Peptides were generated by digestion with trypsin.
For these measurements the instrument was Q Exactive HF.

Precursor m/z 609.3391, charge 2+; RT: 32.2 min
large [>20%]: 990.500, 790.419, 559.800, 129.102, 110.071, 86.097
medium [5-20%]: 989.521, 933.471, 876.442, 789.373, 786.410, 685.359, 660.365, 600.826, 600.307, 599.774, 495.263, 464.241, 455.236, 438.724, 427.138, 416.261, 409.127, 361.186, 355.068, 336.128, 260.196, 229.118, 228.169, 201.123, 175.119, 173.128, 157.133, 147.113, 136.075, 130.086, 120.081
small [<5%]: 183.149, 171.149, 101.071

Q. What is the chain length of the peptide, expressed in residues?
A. Length: 11 residues.

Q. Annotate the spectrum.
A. y9 = 990.500 | imm. L/I = 86.097 | y10^2 = 559.800 | y7 = 786.410 | y1 = 175.119 | y6 = 685.359 | b2 = 228.169 | imm. F = 120.081 | precursor-NH3^2 = 600.826 | y3 = 416.261 | y8 = 933.471 | imm. Q = 101.071

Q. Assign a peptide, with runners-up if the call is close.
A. VKGFTGPDQLR (strong)

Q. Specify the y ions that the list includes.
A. y1, y3, y6, y7, y8, y9 and y10.